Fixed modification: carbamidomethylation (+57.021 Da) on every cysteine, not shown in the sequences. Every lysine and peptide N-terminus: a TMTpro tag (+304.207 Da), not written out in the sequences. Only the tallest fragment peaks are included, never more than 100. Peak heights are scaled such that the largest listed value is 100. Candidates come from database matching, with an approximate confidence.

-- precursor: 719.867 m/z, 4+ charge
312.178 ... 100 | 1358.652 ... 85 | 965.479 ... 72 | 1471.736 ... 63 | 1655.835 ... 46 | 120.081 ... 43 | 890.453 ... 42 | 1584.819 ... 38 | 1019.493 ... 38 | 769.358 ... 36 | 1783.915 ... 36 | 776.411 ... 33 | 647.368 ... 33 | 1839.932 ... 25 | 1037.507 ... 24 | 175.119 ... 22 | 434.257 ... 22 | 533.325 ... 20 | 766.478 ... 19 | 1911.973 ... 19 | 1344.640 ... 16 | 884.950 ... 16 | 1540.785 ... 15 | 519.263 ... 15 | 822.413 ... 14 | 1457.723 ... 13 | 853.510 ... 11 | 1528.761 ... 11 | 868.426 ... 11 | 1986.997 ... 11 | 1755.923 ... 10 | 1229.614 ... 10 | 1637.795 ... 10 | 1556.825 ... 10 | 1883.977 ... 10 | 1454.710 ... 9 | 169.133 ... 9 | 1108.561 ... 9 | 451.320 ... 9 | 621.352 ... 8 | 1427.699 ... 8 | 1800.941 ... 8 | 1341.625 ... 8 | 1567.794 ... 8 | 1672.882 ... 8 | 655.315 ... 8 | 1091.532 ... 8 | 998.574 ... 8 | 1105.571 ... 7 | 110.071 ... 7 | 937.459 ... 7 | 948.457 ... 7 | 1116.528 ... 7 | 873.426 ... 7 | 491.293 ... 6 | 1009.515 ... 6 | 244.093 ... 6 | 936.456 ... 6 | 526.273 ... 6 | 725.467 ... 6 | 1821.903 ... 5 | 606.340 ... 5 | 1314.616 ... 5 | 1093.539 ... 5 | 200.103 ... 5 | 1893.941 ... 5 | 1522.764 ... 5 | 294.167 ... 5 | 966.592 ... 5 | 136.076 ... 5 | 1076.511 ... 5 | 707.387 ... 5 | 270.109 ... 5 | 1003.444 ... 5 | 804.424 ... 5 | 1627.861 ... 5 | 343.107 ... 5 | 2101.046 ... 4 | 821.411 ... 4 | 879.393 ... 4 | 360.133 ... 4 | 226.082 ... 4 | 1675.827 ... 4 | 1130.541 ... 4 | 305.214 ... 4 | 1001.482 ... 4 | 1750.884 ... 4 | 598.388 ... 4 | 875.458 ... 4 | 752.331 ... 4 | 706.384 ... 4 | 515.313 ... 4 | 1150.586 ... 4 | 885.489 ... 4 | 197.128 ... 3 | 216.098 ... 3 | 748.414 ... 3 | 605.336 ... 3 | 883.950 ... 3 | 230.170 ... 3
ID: EVNENFAIDLIAQQPVNEVDHR plus a sodium ion in place of a proton (+21.982 Da), site not determined 90%
Protein: NADH dehydrogenase [ubiquinone] iron-sulfur protein 6, mitochondrial (Ndufs6, M0RAX2) | Location: 56-77 | Species: Rattus norvegicus
Explained peaks: 110.071: immonium H; 120.081: immonium F; 169.133: int PV-CO; 175.119: y1; 197.128: int PV; 200.103: int AQ; 216.098: int NE-CO; 226.082: int NE-H2O; 244.093: int NE; 294.167: y2-H2O; 305.214: whole tag; 312.178: y2; 434.257: b1; 515.313: b2-H2O; 526.273: y4; 533.325: b2; 647.368: b3; 655.315: y5; 748.414: a4; 752.331: y6-NH3; 769.358: y6; 776.411: b4; 868.426: y7; 873.426: b5-NH3; 884.950: y15²⁺; 890.453: b5; 948.457: y8-NH3; 965.479: y8; 1076.511: y9-NH3; 1091.532: b7-NH3; 1093.539: y9; 1108.561: b7; 1341.625: b9-NH3; 1358.652: b9; 1454.710: b10-NH3; 1471.736: b10; 1556.825: a11; 1567.794: b11-NH3; 1584.819: b11; 1637.795: y14-H2O; 1750.884: y15-H2O; 1755.923: a13; 1783.915: b13; 1839.932: y16; 1883.977: a14; 1911.973: b14; 1986.997: y17; 2101.046: y18

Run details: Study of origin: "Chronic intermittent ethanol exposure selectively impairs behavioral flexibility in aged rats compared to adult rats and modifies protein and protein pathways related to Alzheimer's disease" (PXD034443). The biological source of the sample is Rattus norvegicus. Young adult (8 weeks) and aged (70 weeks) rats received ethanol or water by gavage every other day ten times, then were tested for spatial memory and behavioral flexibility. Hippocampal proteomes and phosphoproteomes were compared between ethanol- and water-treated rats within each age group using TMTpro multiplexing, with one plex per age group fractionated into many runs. Conditions of this sample: material: hippocampus; time: young adult (8 weeks old at start); tmt mix: ethanol gavage and water gavage rats; fraction: 17. Enzymatic digestion was performed using trypsin. The mass spectrometer was Q Exactive HF.